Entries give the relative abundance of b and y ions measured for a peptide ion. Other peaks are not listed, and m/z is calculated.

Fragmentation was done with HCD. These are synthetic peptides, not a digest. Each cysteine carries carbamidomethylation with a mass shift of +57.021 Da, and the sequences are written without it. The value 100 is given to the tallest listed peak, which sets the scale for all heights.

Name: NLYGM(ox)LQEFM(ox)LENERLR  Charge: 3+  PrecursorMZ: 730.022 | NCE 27
175.119;2 <y1>
222.656;1 <y3++>
228.134;52 <b2>
288.203;1 <y2>
344.198;1 <y5++>
391.198;26 <b3>
408.720;1 <y6++>
444.304;2 <y3>
448.219;2 <b4>
465.262;1 <y7++>
538.779;1 <y8++>
595.254;2 <b5>
612.314;7 <y9++>
676.835;9 <y10++>
687.390;1 <y5>
708.339;1 <b6>
740.864;19 <y11++>
797.406;20 <y12++>
870.924;10 <y13++>
899.435;75 <y14++>
980.966;100 <y15++>
1037.508;1 <y16++>

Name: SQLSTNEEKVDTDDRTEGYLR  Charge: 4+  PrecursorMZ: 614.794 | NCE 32
175.119;9 <y1>
216.098;100 <b2>
329.182;8 <b3>
416.214;3 <b4>
447.743;13 <y7++>
505.257;75 <y8++>
508.288;6 <y4>
523.262;4 <y13+++>
566.276;3 <y14+++>
609.290;3 <y15+++>
613.294;33 <y10++>
631.305;4 <b6>
647.305;14 <y16+++>
670.807;26 <y11++>
680.987;27 <y17+++>
709.998;88 <y18+++>
720.342;32 <y12++>
738.378;6 <y6>
747.693;91 <y19+++>
784.389;24 <y13++>
848.910;17 <y14++>
913.432;14 <y15++>
1020.977;7 <y17++>
1064.493;6 <y18++>

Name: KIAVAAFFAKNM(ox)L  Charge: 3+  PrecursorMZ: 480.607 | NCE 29
132.102;8 <y1>
242.186;2 <b2>
277.687;2 <b6++>
279.137;4 <y2>
296.660;2 <y5++>
313.223;4 <b3>
370.194;14 <y6++>
393.180;14 <y3>
412.292;9 <b4>
443.728;3 <y7++>
483.329;28 <b5>
521.275;28 <y4>
524.321;3 <b10++>
554.366;100 <b6>
581.343;13 <b11++>
592.312;75 <y5>
654.860;5 <b12++>
701.434;60 <b7>
739.381;54 <y6>
848.503;5 <b8>
886.449;7 <y7>
919.540;4 <b9>
1047.635;1 <b10>

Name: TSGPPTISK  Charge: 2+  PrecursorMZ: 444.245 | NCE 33
147.113;14 <y1>
189.087;40 <b2>
234.145;26 <y2>
246.108;3 <b3>
273.168;3 <y5++>
321.695;63 <y6++>
347.229;14 <y3>
350.205;3 <y7++>
440.214;3 <b5>
545.329;93 <y5>
642.382;74 <y6>
654.346;1 <b7>
699.404;100 <y7>
786.436;44 <y8>

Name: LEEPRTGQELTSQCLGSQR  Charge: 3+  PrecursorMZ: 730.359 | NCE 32
175.119;26 <y1>
243.134;70 <b2>
303.178;7 <y2>
372.177;14 <b3>
390.210;17 <y3>
447.231;94 <y4>
456.233;6 <b8++>
520.754;23 <b9++>
560.315;64 <y5>
577.296;7 <b10++>
625.330;4 <b5>
627.820;6 <b11++>
671.336;6 <b12++>
720.346;100 <y6>
783.400;5 <b7>
848.404;50 <y7>
900.433;18 <b16++>
909.450;82 <y16++>
911.458;27 <b8>
935.436;89 <y8>
973.971;35 <y17++>
1036.484;75 <y9>
1038.492;28 <y18++>
1040.501;88 <b9>
1149.568;10 <y10>
1153.585;24 <b10>
1254.632;10 <b11>
1341.664;6 <b12>

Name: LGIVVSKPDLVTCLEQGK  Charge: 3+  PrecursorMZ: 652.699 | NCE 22
147.113;2 <y1>
171.113;8 <b2>
204.134;5 <y2>
284.197;34 <b3>
332.193;4 <y3>
367.679;5 <y6++>
383.265;24 <b4>
418.203;28 <y7++>
455.274;2 <b9++>
461.235;6 <y4>
467.737;5 <y8++>
482.334;13 <b5>
511.816;5 <b10++>
561.350;7 <b11++>
569.366;4 <b6>
574.320;8 <y5>
611.874;6 <b12++>
630.319;5 <y11++>
694.366;10 <y12++>
734.350;16 <y6>
737.882;36 <y13++>
748.431;2 <b14++>
787.416;96 <y14++>
812.953;3 <b15++>
835.398;34 <y7>
836.951;100 <y15++>
893.493;9 <y16++>
922.003;22 <y17++>
934.466;3 <y8>
1022.624;11 <b10>
1121.693;6 <b11>
1259.630;4 <y11>

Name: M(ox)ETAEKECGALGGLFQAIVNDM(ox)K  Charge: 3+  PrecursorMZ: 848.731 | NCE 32
147.113;8 <y1>
277.085;81 <b2>
294.148;63 <y2>
378.133;15 <b3>
409.175;15 <y3>
449.170;13 <b4>
523.218;84 <y4>
541.271;13 <y9++>
578.213;11 <b5>
622.286;92 <y5>
647.276;17 <b12++>
675.787;42 <b13++>
732.329;12 <b14++>
735.371;64 <y6>
806.408;100 <y7>
835.350;10 <b7>
934.466;41 <y8>
1081.535;70 <y9>
1308.662;15 <y12>
1350.566;12 <b13>

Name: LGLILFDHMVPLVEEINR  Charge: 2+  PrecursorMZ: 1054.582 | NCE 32
175.119;13 <y1>
284.197;42 <b3>
397.281;24 <b4>
668.856;16 <y11++>
909.519;24 <b8>
969.529;100 <y16++>
969.536;100 <y8>
1040.560;19 <b9>
1068.605;32 <y9>
1139.628;31 <b10>
1199.645;28 <y10>
1336.704;34 <y11>
1451.731;35 <y12>
1598.800;24 <y13>

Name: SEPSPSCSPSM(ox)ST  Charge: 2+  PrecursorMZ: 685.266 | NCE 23
120.066;7 <y1>
207.098;36 <y2>
217.082;30 <b2>
314.135;7 <b3>
354.133;12 <y3>
401.167;41 <b4>
441.165;5 <y4>
498.219;4 <b5>
538.218;80 <y5>
585.251;8 <b6>
625.250;98 <y6>
745.282;63 <b7>
785.280;13 <y7>
832.314;46 <b8>
872.312;7 <y8>
929.367;5 <b9>
969.365;100 <y9>
1016.399;8 <b10>
1056.397;4 <y10>
1153.450;17 <y11>
1163.434;34 <b11>
1250.466;3 <b12>

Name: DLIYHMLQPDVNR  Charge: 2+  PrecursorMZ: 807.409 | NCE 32
175.119;13 <y1>
229.118;69 <b2>
289.162;3 <y2>
342.202;35 <b3>
388.230;36 <y3>
503.257;5 <y4>
555.280;46 <y9++>
600.310;61 <y5>
636.811;18 <y10++>
642.325;25 <b5>
693.353;10 <y11++>
728.369;30 <y6>
773.365;27 <b6>
841.453;73 <y7>
886.449;8 <b7>
972.493;100 <y8>
1014.508;14 <b8>
1109.552;65 <y9>
1272.615;42 <y10>

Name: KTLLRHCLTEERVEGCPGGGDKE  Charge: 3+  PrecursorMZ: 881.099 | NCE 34
148.060;12 <y1>
276.155;52 <y2>
391.182;9 <y3>
448.204;8 <y4>
505.225;5 <y5>
562.247;7 <y6>
612.419;11 <b5>
659.299;29 <y7>
695.307;16 <y13++>
769.417;18 <b12++>
883.473;21 <b14++>
911.983;10 <b15++>
991.999;23 <b16++>
1069.036;17 <b18++>
1097.546;22 <b19++>
1126.057;27 <b20++>
1183.571;100 <b21++>
1252.683;10 <b10>

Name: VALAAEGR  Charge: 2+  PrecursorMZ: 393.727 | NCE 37
171.113;52 <b2>
175.119;26 <y1>
216.614;1 <y4++>
232.140;65 <y2>
252.132;1 <y5++>
284.197;5 <b3>
355.234;1 <b4>
361.183;11 <y3>
432.220;52 <y4>
503.257;100 <y5>
616.341;55 <y6>
687.378;32 <y7>